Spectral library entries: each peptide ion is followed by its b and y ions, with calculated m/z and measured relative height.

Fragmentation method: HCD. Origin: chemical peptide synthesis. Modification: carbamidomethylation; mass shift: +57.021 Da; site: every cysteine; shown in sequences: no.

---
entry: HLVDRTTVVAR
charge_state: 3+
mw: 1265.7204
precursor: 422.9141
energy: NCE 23
productMz: [175.119, 251.150, 311.177, 345.224, 401.748, 444.293, 459.262, 461.759, 465.246, 508.796, 511.293, 545.341, 546.812, 565.338, 646.388]
rel: [4, 25, 5, 2, 12, 3, 7, 3, 3, 100, 4, 2, 3, 81, 3]
ann: ["y1", "b2", "b5++", "y3", "y7++", "y4", "y8++", "b8++", "b4", "y9++", "b9++", "y5", "b10++", "y10++", "y6"]

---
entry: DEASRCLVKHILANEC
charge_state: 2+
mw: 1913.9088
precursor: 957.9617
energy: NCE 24
productMz: [179.048, 308.091, 422.134, 493.171, 559.247, 606.255, 655.338, 711.880, 719.339, 747.398, 804.420, 832.362, 835.927, 856.398, 868.941, 900.448, 931.430, 984.493, 1059.525, 1196.584, 1309.668, 1422.752]
rel: [7, 5, 6, 9, 6, 29, 15, 47, 16, 52, 48, 6, 24, 44, 100, 70, 31, 30, 48, 19, 33, 10]
ann: ["y1", "y2", "y3", "y4", "b5", "y5", "b11++", "b12++", "y6", "b13++", "b14++", "b7", "y14++", "y7", "b15++", "y15++", "b8", "y8", "b9", "b10", "b11", "b12"]

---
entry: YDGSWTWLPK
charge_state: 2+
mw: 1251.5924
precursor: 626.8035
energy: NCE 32
productMz: [147.113, 244.166, 279.098, 336.119, 357.250, 423.151, 543.329, 644.377, 830.456, 917.488, 974.509, 1089.536]
rel: [27, 100, 22, 6, 19, 3, 5, 15, 14, 20, 45, 8]
ann: ["y1", "y2", "b2", "b3", "y3", "b4", "y4", "y5", "y6", "y7", "y8", "y9"]

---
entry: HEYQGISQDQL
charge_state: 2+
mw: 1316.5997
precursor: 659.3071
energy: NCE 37
productMz: [132.102, 260.160, 267.109, 308.130, 375.187, 408.188, 430.172, 558.231, 590.278, 615.252, 728.336, 815.368, 943.427, 1058.454]
rel: [17, 9, 84, 9, 4, 8, 32, 36, 5, 100, 86, 19, 11, 19]
ann: ["y1", "y2", "b2", "b5++", "y3", "b7++", "b3", "b4", "y5", "b5", "b6", "b7", "b8", "b9"]

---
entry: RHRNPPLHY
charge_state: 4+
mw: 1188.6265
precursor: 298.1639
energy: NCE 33
productMz: [147.587, 150.761, 182.081, 188.775, 221.126, 225.638, 265.142, 282.659, 294.167, 313.668, 319.140, 331.186, 379.712, 432.224, 436.254, 450.268, 529.277, 564.311, 626.330, 758.417]
rel: [9, 2, 7, 4, 2, 42, 2, 100, 12, 1, 48, 15, 8, 8, 2, 3, 6, 1, 2, 1]
ann: ["b2++", "b3+++", "y1", "b4+++", "b5+++", "b3++", "y4++", "b4++", "b2", "y5++", "y2", "b5++", "b6++", "y3", "b7++", "b3", "y4", "b4", "y5", "b6"]

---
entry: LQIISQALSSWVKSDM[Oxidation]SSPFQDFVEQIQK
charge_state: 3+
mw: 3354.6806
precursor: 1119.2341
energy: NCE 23
productMz: [147.113, 242.150, 275.171, 355.234, 388.255, 468.318, 516.314, 555.350, 645.357, 683.409, 689.854, 744.425, 754.446, 867.530, 891.493, 989.501, 1006.520, 1015.480, 1065.015, 1134.579, 1158.054, 1201.570, 1245.086, 1301.628, 1337.147, 1356.173, 1378.700, 1401.176, 1444.692, 1501.234, 1552.764, 1557.776]
rel: [8, 100, 10, 84, 8, 14, 14, 16, 12, 8, 25, 8, 16, 11, 13, 7, 16, 18, 10, 15, 8, 16, 29, 37, 21, 10, 39, 8, 45, 32, 7, 31]
ann: ["y1", "b2", "y2", "b3", "y3", "b4", "y4", "b5", "y5", "b6", "y11++", "y6", "b7", "b8", "y7", "b18++", "y8", "y17++", "y18++", "y9", "y19++", "y20++", "y21++", "y22++", "y23++", "b24++", "y11", "y24++", "y25++", "y26++", "y13", "y27++"]

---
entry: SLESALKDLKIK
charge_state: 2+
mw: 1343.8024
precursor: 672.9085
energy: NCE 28
productMz: [147.113, 201.123, 260.197, 488.235, 501.376, 508.329, 572.850, 599.856, 629.392, 744.498, 844.441, 857.582, 957.525, 1015.651, 1144.694, 1198.704]
rel: [100, 53, 65, 21, 28, 30, 50, 41, 50, 31, 50, 43, 33, 50, 43, 54]
ann: ["y1", "b2", "y2", "b5", "y4", "y9++", "y10++", "b11++", "y11++", "y6", "b8", "y7", "b9", "y9", "y10", "b11"]

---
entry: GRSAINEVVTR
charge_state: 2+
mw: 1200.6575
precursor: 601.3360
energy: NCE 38
productMz: [175.119, 214.130, 276.167, 300.167, 301.162, 364.688, 372.199, 375.235, 414.222, 415.740, 474.303, 485.283, 494.775, 514.280, 572.825, 599.326, 603.346, 717.389, 728.369, 827.437, 830.473, 901.510, 926.505, 988.542, 1027.553]
rel: [96, 28, 19, 3, 10, 17, 6, 20, 4, 1, 45, 13, 1, 2, 6, 26, 21, 65, 100, 41, 33, 26, 17, 53, 8]
ann: ["y1", "b2", "y2", "b6++", "b3", "b7++", "b4", "y3", "b8++", "y7++", "y4", "b5", "y9++", "b10++", "y10++", "b6", "y5", "y6", "b7", "b8", "y7", "y8", "b9", "y9", "b10"]

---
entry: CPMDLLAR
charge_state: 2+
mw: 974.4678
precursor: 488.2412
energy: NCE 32
productMz: [175.119, 246.156, 258.091, 359.240, 389.131, 408.226, 472.324, 504.158, 587.351, 617.242, 718.392, 815.444]
rel: [23, 19, 8, 23, 19, 68, 51, 6, 86, 2, 100, 51]
ann: ["y1", "y2", "b2", "y3", "b3", "y7++", "y4", "b4", "y5", "b5", "y6", "y7"]